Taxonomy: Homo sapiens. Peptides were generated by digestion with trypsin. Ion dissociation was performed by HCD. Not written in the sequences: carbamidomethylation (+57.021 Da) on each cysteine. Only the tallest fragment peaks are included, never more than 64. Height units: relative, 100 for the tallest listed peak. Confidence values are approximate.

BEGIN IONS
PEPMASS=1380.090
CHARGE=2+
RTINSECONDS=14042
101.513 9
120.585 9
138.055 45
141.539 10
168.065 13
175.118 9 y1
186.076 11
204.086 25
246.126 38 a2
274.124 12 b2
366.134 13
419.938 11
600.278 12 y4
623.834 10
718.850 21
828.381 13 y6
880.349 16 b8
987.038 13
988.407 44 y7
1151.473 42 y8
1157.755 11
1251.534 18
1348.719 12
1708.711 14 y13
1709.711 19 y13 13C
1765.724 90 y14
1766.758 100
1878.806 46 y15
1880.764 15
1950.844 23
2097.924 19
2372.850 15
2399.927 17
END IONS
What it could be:
* CIGDESFALGSQNEVYCLDDFYR via the M+1 peak (prob. 45%)
* CIGDESFALGSQN[+0.9840]EVYCLDDFYR (prob. 25%)
* CIGDESFALGSQ[+0.9840]NEVYCLDDFYR (prob. 15%)
Protein: Filamin-binding LIM protein 1 (FBLIM1, Q8WUP2)
Species: Homo sapiens
Measured neutral mass: 2758.165 Da (M+1 peak)